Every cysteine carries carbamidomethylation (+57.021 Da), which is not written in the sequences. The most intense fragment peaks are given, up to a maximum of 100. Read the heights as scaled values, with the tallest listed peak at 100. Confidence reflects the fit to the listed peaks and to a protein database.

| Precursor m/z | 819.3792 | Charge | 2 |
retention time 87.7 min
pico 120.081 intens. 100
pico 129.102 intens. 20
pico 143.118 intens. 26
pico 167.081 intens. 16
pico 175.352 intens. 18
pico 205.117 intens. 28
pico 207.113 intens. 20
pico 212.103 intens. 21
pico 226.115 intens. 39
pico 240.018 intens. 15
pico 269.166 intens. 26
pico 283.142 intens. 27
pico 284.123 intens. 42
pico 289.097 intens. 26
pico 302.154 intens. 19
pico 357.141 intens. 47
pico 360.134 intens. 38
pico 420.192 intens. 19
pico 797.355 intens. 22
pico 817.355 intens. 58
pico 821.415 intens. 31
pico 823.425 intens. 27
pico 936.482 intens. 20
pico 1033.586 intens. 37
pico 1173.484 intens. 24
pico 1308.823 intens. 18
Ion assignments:
- 205.117: y2 +SV
- 821.415: y8
- 289.097: b2 +CQ
- 360.134: b3 +A
- 817.355: b8
- 1173.484: b12
- 284.123: internal-ADP
- 357.141: internal-DPGS
- 120.081: imm(F)
Possible identities:
#1 CQALSAADPGSDLFSV: 90%
Modifications: only the fixed ones
Molecular formula: C69H108N18O26S
Monoisotopic mass: 1636.7403 Da
Backbone bonds with an ion: 5 of 15
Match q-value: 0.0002
From protein: Spectrin alpha chain, erythrocytic 1 (SPTA1, P02549)
Protein's organism: Homo sapiens
Measured neutral mass: 1636.744 Da
Peptide ends: one end was not made by the enzyme
Residues whose order the peaks leave open: C1-Q2, L4-D8, P9-D12, L13-F14, S15-V16

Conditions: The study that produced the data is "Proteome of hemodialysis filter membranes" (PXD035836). organism=Homo sapiens. The sample: material: hemodialysis membrane eluate; clinical group: end stage renal disease; treatment: hemodialysis; extract: chaotropic buffer elution; time: day 9; method: Orbitrap Exploris 480 with FAIMS. The peptides result from digestion with trypsin. Ion dissociation was performed by HCD.